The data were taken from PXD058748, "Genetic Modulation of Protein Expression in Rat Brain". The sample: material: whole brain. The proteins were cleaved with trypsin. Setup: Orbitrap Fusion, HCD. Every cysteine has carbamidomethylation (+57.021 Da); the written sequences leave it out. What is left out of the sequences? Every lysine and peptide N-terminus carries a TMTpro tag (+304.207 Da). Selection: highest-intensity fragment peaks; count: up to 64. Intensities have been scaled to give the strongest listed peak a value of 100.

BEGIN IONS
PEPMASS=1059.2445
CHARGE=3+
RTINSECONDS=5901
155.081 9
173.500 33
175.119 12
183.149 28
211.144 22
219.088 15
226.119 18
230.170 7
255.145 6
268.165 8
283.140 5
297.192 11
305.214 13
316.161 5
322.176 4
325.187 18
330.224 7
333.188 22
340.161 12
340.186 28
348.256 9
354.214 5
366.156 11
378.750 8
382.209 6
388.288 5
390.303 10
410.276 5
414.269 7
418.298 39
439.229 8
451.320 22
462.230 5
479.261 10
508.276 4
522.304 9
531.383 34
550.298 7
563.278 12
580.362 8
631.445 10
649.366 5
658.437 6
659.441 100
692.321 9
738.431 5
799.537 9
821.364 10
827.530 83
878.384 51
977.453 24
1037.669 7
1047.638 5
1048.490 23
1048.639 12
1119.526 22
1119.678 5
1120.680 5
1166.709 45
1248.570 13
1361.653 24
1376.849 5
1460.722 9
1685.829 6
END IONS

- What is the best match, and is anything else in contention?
  LLQPAPLEPLGGPGAVLEAAVGEETEGTR (confidence 99%)

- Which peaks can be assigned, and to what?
  175.119 (y1+), 333.188 (y3+), 462.230 (y4+), 563.278 (y5+), 692.321 (y6+), 821.364 (y7+), 878.384 (y8+), 977.453 (y9+), 1048.490 (y10+), 1119.526 (y11+), 1248.570 (y12+), 1361.653 (y13+), 1460.722 (y14+), 1685.829 (y17+), 418.298 (b1+), 531.383 (b2+), 659.441 (b3+), 827.530 (b5+), 1037.669 (b7+), 1166.709 (b8+), 1376.849 (b10+), 316.161 (y3-NH3+), 390.303 (a1+), 631.445 (a3+), 799.537 (a5+), 155.081 (internal-GP), 183.149 (internal-PL-CO), 211.144 (internal-PL), 226.119 (internal-QP), 268.165 (internal-PLG), 283.140 (internal-GPGA), 322.176 (internal-PLE-H2O), 325.187 (internal-PLGG), 340.186 (internal-PLE), 479.261 (internal-PLGGPG), 508.276 (internal-PAPLE), 305.214 (cleaved tag)

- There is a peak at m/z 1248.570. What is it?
  m/z 1248.570 is assigned as y12+, that is, the last 12 residues (EAAVGEETEGTR), charge 1+.

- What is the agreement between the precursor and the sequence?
  The computed m/z is 1059.2438; the error is therefore +0.6 ppm.

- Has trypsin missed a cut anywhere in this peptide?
  Missed cleavages: none.